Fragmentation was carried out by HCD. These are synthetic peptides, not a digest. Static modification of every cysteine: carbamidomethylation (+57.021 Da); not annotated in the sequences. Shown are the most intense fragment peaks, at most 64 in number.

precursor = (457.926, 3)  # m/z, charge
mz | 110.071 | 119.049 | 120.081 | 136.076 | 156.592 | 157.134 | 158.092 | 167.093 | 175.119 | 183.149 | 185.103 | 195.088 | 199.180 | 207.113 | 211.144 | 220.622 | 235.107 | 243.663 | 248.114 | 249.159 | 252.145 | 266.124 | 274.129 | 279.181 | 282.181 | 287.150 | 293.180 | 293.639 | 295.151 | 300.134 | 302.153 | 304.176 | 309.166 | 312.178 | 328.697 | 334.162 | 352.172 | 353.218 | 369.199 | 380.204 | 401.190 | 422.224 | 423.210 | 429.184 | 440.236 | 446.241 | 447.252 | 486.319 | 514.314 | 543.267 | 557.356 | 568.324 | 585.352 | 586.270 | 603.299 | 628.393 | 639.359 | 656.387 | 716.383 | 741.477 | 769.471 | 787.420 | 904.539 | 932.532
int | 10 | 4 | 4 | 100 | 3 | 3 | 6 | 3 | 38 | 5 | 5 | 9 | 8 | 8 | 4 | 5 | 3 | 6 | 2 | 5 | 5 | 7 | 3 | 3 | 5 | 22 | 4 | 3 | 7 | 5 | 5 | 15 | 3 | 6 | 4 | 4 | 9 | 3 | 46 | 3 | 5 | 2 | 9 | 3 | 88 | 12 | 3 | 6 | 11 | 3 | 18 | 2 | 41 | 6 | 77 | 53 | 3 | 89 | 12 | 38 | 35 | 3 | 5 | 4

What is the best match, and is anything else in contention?
FRPLAALYAGHR
Est. probability: 0.99
Other contenders: none

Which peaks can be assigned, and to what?
H immonium at 110.07 | F immonium at 120.08 | Y immonium at 136.08 | y2^2 at 156.59 | y1-NH3 at 158.09 | int. GH-CO at 167.09 | y1 at 175.12 | int. PL-CO at 183.15 | y3^2 at 185.10 | int. GH at 195.09 | int. YA-CO at 207.11 | int. PL at 211.14 | y4^2 at 220.62 | int. YA at 235.11 | int. AGH at 266.12 | int. PLA at 282.18 | b2-NH3 at 287.15 | b5^2 at 293.18 | y5-NH3^2 at 293.64 | y2-NH3 at 295.15 | y5^2 at 302.15 | b2 at 304.18 | y2 at 312.18 | b6^2 at 328.70 | y3-NH3 at 352.17 | int. PLAA at 353.22 | y3 at 369.20 | y4-H2O at 422.22 | y4-NH3 at 423.21 | y4 at 440.24 | a4 at 486.32 | b4 at 514.31 | a5 at 557.36 | b5-NH3 at 568.32 | b5 at 585.35 | y5-NH3 at 586.27 | y5 at 603.30 | a6 at 628.39 | b6-NH3 at 639.36 | b6 at 656.39 | y6 at 716.38 | a7 at 741.48 | b7 at 769.47 | y7 at 787.42 | a8 at 904.54 | b8 at 932.53